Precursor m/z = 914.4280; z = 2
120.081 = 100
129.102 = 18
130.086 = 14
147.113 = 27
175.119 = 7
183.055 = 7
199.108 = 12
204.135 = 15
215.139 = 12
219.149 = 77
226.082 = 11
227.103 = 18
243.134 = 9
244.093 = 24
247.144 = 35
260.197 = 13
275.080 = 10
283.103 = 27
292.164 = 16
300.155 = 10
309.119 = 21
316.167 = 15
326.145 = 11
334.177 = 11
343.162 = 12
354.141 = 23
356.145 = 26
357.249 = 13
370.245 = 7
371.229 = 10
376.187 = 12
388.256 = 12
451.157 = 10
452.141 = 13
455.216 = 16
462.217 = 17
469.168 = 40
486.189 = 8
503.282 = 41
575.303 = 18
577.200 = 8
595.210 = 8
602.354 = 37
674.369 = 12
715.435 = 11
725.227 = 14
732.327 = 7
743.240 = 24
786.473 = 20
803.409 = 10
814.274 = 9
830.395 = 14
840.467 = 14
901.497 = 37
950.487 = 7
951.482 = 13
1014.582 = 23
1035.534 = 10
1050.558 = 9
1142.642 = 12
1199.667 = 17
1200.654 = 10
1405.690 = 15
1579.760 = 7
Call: (-17.03)-QNGADC(+57.02)GGAIDAIVDQIK
Assignment confidence: firm
Lower-ranked matches: none
Formula: C75H122N22O29S
Theoretical neutral mass: 1826.8469 Da
Error: -3.0 ppm
Bonds covered: 16 of 17
Neutral mass: 1826.841 Da
Fragment matches: 129.10 is y1-H2O, 130.09 is y1-NH3, 147.11 is y1, 226.08 is b2, 244.09 is internal GAD, 260.20 is y2, 275.08 is internal C(+57.02)GG, 283.10 is b3, 300.16 is internal AID, 326.15 is a4, 343.16 is internal VDQ, 354.14 is b4, 370.25 is y3-H2O, 371.23 is y3-NH3, 388.26 is y3, 451.16 is b5-H2O, 452.14 is b5-NH3, 469.17 is b5, 503.28 is y4, 602.35 is y5, 715.44 is y6, 725.23 is b8-H2O, 743.24 is b8, 786.47 is y7, 814.27 is b9, 901.50 is y8, 1014.58 is y9, 1142.64 is y11, 1199.67 is y12

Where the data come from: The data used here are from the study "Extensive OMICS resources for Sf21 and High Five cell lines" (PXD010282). Species listed for the study: Spodoptera frugiperda and Trichoplusia ni. Sample details: strain: Sf21; material: cells; extract: tryptic peptides, high pH reversed-phase prefractionated; method: MaxQuant Andromeda peak list, HCD FTMS. Proteins were proteolysed with trypsin. Processing: isotope clusters collapsed and converted to charge 1; other peaks left as measured.